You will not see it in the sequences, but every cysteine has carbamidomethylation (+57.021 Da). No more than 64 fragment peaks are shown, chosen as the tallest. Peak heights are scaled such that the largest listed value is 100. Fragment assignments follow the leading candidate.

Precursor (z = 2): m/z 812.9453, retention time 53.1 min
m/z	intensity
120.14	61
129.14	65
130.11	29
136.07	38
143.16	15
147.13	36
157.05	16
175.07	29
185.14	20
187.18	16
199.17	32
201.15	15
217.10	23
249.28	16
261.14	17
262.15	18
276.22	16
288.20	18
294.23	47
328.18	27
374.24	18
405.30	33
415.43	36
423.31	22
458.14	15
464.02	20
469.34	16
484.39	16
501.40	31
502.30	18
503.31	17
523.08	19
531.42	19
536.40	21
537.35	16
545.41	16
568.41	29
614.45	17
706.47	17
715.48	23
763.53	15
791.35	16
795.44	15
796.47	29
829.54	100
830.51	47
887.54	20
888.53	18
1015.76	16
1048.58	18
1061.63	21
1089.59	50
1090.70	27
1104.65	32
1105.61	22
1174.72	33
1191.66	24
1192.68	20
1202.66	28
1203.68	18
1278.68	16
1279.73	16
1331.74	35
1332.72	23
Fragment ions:
imm. F: 120.14
a1 or y1-H2O: 129.14
imm. Y: 136.07
y1: 147.13
y2-H2O: 276.22
y2: 294.23
b7(2+): 415.43
y3: 423.31
b8(2+): 464.02
b4: 469.34
y4: 536.40
b9(2+): 545.41
b5: 568.41
y10(2+): 614.45
b6: 715.48
y6: 796.47
b7: 829.54
b7 M+1: 830.51
a9: 1061.63
b9: 1089.59
b9 M+1: 1090.70
b10: 1202.66
b10 M+1: 1203.68
b11: 1331.74
b11 M+1: 1332.72
Ranked matches:
1) RQIAVFNPYIEFK (99%)
Modified residues: none
Molecular formula: C78H117N19O19
Calculated monoisotopic mass: 1623.8773 Da
Matched intensity: 52%
Cleavages seen: 10 of 12
From protein: EF-hand domain-containing protein (A0A913XUA2)
Location: 26-38
Residues whose order the peaks leave open: R1-I3

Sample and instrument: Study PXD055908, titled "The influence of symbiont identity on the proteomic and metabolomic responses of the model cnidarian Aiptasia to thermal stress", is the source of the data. Sample from Exaiptasia diaphana. Conditions of this sample: material: host tissue fraction (symbionts removed). Proteolysis: trypsin. Recorded with HCD fragmentation (instrument: Orbitrap Fusion Lumos). Expect fragment mass errors of up to 0.5 m/z.